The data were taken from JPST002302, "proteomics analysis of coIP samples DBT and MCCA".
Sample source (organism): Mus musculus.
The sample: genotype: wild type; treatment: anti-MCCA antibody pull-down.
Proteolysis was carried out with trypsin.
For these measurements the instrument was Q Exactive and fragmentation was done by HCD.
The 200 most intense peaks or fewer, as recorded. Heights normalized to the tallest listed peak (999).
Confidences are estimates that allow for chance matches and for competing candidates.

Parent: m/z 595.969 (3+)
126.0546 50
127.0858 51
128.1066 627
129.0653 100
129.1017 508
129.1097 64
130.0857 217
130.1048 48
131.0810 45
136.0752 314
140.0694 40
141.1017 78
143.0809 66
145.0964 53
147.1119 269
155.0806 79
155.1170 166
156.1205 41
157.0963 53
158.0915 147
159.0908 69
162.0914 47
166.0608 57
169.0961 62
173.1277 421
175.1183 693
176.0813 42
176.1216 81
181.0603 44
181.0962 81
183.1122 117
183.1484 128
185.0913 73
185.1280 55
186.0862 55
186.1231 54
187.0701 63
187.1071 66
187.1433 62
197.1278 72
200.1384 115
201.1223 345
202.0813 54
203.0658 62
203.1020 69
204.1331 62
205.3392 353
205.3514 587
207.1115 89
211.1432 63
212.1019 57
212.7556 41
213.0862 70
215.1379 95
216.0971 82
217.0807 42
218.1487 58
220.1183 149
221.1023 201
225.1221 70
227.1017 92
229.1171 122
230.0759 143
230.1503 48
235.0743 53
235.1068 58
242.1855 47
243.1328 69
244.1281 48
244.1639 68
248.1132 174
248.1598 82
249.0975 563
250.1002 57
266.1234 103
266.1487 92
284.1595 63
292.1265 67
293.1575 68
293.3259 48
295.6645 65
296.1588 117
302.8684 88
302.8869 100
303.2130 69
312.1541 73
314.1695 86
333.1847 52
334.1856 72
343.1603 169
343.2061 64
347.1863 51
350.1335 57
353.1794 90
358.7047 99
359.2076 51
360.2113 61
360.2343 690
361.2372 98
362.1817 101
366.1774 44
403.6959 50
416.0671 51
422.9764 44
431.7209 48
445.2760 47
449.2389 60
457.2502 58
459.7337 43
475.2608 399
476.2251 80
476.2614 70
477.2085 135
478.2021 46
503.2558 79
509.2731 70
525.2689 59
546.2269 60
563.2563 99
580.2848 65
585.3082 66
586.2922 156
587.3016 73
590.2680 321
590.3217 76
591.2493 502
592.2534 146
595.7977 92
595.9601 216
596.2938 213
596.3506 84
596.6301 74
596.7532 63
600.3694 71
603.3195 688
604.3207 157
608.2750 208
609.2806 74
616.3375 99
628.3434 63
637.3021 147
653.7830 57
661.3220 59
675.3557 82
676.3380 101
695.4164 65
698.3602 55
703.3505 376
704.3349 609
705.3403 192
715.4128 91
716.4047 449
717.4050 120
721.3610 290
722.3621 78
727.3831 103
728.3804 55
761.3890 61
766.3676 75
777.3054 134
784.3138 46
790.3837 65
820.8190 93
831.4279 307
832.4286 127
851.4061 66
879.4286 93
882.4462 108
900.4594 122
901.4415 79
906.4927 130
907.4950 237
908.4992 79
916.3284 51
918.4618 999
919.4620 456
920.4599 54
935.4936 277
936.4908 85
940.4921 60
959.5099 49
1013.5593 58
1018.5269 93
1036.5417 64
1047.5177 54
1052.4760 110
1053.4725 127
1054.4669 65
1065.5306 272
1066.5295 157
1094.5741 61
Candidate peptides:
1. QHIDNLFSDLQDGKR: 0.99
Modified residues: none
Molecular formula: C76H120N24O26
Intensity explained: 46%
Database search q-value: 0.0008
Protein's organism: Mus musculus
Precursor neutral mass: 1784.885 Da
Residues whose order the peaks leave open: Q1-H2, I3-N5
Ion assignments: 175.1183 [y1], 303.2130 [y2], 360.2343 [y3], 475.2608 [y4], 603.3195 [y5], 716.4047 [y6], 358.7047 [y6^2+], 831.4279 [y7], 918.4618 [y8], 459.7337 [y8^2+], 1065.5306 [y9], 266.1234 [b2], 608.2750 [b5], 721.3610 [b6], 158.0915 [y1-NH3], 343.2061 [y3-NH3], 457.2502 [y4-H2O], 585.3082 [y5-H2O], 586.2922 [y5-NH3], 293.1575 [y5-H2O^2+], 901.4415 [y8-NH3], 1047.5177 [y9-H2O], 248.1132 [b2-H2O], 249.0975 [b2-NH3], 362.1817 [b3-NH3], 476.2251 [b4-H2O], 477.2085 [b4-NH3], 590.2680 [b5-H2O], 591.2493 [b5-NH3], 703.3505 [b6-H2O], 851.4061 [b7-NH3], 1052.4760 [b9-H2O], 580.2848 [a5], 186.1231 [internal-GK], 201.1223 [internal-ID-CO], 202.0813 [internal-DN-CO], 203.0658 [internal-SD], 207.1115 [internal-FS-CO], 229.1171 [internal-ID], 230.0759 [internal-DN], 235.1068 [internal-FS], 343.1603 [internal-IDN], 350.1335 [internal-FSD], 366.1774 [internal-HID], 176.1216 [y1 M+1], 250.1002 [b2-NH3 M+1], 359.2076 [y6^2+ M+1], 361.2372 [y3 M+1], 476.2614 [y4 M+1], 592.2534 [b5-NH3 M+1], 604.3207 [y5 M+1], 609.2806 [b5 M+1], 717.4050 [y6 M+1], 722.3621 [b6 M+1], 832.4286 [y7 M+1], 919.4620 [y8 M+1], 920.4599 [y8 M+2], 1053.4725 [b9-H2O M+1], 1054.4669 [b9-H2O M+2], 1066.5295 [y9 M+1]